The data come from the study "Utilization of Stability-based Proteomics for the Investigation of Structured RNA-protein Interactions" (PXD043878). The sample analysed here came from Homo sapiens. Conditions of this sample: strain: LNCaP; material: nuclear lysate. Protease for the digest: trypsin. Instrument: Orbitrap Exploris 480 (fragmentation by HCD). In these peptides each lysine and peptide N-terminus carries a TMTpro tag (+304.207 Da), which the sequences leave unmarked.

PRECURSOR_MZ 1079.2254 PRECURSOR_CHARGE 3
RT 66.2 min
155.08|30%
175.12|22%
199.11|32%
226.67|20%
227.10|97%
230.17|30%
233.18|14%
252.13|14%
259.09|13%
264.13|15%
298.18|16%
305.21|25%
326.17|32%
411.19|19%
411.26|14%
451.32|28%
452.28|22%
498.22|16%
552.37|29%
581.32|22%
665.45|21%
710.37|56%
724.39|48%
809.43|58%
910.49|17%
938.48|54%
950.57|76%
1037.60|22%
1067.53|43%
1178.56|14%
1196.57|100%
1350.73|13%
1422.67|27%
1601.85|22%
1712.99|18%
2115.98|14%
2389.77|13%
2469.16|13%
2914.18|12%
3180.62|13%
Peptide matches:
#1 FEEVEEEPEVIPGPPSESPGMLTK - 0.99
Mods: only the fixed ones
Elemental formula: C132[13C]14H229N27[15N]4O48S
Monoisotopic mass: 3234.6503 Da
Share of listed intensity explained: 82%
Bond coverage: 16 of 23
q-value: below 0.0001
Protein match: U4/U6 small nuclear ribonucleoprotein Prp3 (PRPF3, O43395)
Taxon: Homo sapiens
Neutral mass: 3234.654 Da
Interpreted peaks:
internal PG 155.08
internal EP-CO 199.11
internal EP 227.10
internal PGP 252.13
internal EE 259.09
cleaved tag 305.21
internal PEV 326.17
internal PPSE 411.19
y1 451.32
b1 452.28
internal PPSES 498.22
y2 552.37
b2 581.32
y3 665.45
b3 710.37
y11^2 724.39
b4 809.43
a5 910.49
b5 938.48
y6 950.57
y7 1037.60
b6 1067.53
b7-H2O 1178.56
b7 1196.57
y10 1350.73
b9 1422.67
y13 1601.85